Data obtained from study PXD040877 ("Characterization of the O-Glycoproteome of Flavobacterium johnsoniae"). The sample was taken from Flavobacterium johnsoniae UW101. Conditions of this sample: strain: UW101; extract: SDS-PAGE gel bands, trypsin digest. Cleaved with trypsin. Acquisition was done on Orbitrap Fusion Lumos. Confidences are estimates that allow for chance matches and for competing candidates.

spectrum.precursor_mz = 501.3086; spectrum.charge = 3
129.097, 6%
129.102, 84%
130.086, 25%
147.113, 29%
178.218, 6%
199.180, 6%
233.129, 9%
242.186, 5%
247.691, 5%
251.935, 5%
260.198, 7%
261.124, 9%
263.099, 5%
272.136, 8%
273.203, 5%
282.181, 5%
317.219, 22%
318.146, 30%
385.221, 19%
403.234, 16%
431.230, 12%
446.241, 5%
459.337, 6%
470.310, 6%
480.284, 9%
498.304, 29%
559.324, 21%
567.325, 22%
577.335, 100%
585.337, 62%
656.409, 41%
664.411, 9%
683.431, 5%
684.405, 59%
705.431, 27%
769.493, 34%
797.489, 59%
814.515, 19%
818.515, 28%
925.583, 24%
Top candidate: RDLLSVLKPYGIK
Confidence in the match: very strong
PTMs: none
Calculated monoisotopic mass: 1500.9028 Da
Matched intensity: 87%
Bond coverage: 11 of 12
Taxon: Flavobacterium johnsoniae
Measured neutral mass: 1500.904 Da
Fragment ions: 129.102 [y1-H2O], 130.086 [y1-NH3], 147.113 [y1], 233.129 [internal-PY-CO], 242.186 [y2-H2O], 260.198 [y2], 261.124 [internal-PY], 272.136 [b2], 317.219 [y3], 318.146 [internal-PYG], 385.221 [b3], 431.230 [internal-PYGI], 446.241 [internal-KPYG], 470.310 [a4], 480.284 [y4], 498.304 [b4], 567.325 [b5-H2O], 577.335 [y5], 585.337 [b5], 656.409 [a6], 664.411 [y12-H2O 2+], 684.405 [b6], 705.431 [y6], 769.493 [a7], 797.489 [b7], 818.515 [y7], 925.583 [b8]